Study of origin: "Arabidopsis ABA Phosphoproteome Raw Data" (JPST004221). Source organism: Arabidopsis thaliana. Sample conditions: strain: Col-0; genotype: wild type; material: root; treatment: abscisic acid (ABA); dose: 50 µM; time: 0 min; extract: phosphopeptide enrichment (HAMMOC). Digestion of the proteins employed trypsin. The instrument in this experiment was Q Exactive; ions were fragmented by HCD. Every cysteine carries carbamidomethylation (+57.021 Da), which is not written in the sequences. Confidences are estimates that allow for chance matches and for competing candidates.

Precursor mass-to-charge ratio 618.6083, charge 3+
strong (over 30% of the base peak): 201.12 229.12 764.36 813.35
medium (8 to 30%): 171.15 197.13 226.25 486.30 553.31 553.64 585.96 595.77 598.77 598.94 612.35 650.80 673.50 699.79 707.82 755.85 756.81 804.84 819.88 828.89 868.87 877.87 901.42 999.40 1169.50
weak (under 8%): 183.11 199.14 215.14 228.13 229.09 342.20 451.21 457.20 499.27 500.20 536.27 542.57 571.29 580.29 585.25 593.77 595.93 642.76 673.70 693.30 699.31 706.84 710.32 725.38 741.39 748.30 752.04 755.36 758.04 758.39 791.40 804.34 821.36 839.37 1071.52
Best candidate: VELNNDGLCEGS(+79.97)PNKK
Chance of being right: 0.99
Mods: phosphorylation on S12
Chemical formula: C72H121N22O31PS
Calculated monoisotopic mass: 1852.8026 Da
Error: +0.2 ppm
Measured neutral mass: 1852.803 Da
Order not shown by the fragments: G7-L8, G11-S12, P13-K16
Marked peaks:
mz,ion
201.12,a2+
228.13,int. LN
229.09,int. NN
229.12,b2+
342.20,b3+
451.21,y8-H3PO4++
457.20,int. LNND
486.30,y4+
500.20,y8++
536.27,y10-H3PO4++
542.57,y14+++
585.25,y10++
593.77,y11-H3PO4++
612.35,y6-H3PO4+
642.76,y11++
650.80,y12-H3PO4++
693.30,y6-NH3+
699.79,y12++
707.82,y13-H3PO4++
710.32,y6+
741.39,y7-H3PO4+
748.30,y13-NH3++
756.81,y13++
764.36,y14-H3PO4++
804.34,y14-H2O++
804.84,y14-NH3++
813.35,y14++
821.36,y7-H2O+
828.89,y15-H3PO4++
839.37,y7+
868.87,y15-H2O++
877.87,y15++
901.42,y8-H3PO4+
999.40,y8+
1071.52,y10-H3PO4+
1169.50,y10+